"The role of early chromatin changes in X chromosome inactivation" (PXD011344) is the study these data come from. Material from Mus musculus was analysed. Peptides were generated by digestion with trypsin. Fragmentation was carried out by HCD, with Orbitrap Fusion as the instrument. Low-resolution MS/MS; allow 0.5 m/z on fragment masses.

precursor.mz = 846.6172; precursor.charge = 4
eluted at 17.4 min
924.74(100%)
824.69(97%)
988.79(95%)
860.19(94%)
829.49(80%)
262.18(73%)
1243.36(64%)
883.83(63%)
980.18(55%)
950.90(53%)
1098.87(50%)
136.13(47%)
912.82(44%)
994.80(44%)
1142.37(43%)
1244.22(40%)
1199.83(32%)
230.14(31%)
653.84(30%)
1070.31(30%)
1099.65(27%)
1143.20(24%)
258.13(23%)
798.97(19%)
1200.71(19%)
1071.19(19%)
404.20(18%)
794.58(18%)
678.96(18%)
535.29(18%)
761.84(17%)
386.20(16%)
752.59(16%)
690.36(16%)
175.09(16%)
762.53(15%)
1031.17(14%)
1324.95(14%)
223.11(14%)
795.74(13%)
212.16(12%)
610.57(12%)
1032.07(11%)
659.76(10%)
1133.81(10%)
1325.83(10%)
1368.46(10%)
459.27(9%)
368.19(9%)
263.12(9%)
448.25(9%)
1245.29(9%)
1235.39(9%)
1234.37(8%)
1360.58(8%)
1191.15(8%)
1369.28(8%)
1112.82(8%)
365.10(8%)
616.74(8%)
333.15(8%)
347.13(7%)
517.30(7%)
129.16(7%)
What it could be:
  SSTQMNSYSDSGYQEAGSFHNSQTVNKADSR	99%
Molecular formula: C137H207N43O56S
Share of listed intensity explained: 68%
Bonds covered: 19 of 30
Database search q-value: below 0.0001
Source protein: Plakophilin-4 (Pkp4, Q68FH0)
Protein positions: 145-175
Organism: Mus musculus
Measured neutral mass: 3382.440 Da
Peak labels: {"262.18": "y2+", "448.25": "y4+", "690.36": "y6+", "610.57": "y11++", "678.96": "y12++", "752.59": "y13++", "824.69": "y15++", "860.19": "y16++", "924.74": "y17++", "616.74": "y17+++", "988.79": "y18++", "1070.31": "y19++", "1098.87": "y20++", "1142.37": "y21++", "761.84": "y21+++", "1199.83": "y22++", "1243.36": "y23++", "829.49": "y23+++", "1324.95": "y24++", "883.83": "y24+++", "1368.46": "y25++", "912.82": "y25+++", "950.90": "y26+++", "404.20": "b4+", "535.29": "b5+", "258.13": "b3-H2O+", "386.20": "b4-H2O+", "517.30": "b5-H2O+", "175.09": "y1+ or b2+", "136.13": "Y immonium"}